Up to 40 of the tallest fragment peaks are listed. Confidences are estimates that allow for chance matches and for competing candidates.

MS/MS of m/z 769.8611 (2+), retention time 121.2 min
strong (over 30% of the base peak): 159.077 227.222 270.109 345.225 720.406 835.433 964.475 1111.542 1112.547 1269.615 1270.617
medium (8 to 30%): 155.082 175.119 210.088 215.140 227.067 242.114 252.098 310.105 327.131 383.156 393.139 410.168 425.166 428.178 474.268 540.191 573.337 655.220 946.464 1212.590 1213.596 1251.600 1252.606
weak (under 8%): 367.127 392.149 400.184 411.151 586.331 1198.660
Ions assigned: 175.119 -> y1 +R, 345.225 -> y3 +GL, 474.268 -> y4 +E, 573.337 -> y5 +V, 720.406 -> y6 +F, 835.433 -> y7 +D, 964.475 -> y8 +E, 1111.542 -> y9 +F, 1212.590 -> y10 +T, 1269.615 -> y11 +G, 270.109 -> b2 +[+26.0157]-DQ, 327.131 -> b3 +G, 428.178 -> b4 +T, 946.464 -> y8-H2O, 1251.600 -> y11-H2O, 252.098 -> b2-H2O, 310.105 -> b3-NH3, 410.168 -> b4-H2O, 411.151 -> b4-NH3, 242.114 -> a2, 400.184 -> a4, 159.077 -> int(GT), 392.149 -> int(FED), 1112.547 -> y9 M+1, 1213.596 -> y10 M+1, 1252.606 -> y11-H2O M+1, 1270.617 -> y11 M+1
Likeliest peptide: [+26.0157]-DQGTFEDFVEGLR
Reliability: 75%
Observed mass: 1537.708 Da

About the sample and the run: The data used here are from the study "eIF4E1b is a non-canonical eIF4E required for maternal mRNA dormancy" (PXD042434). organism=Danio rerio. Cleaved with trypsin. Method used for fragmentation: HCD.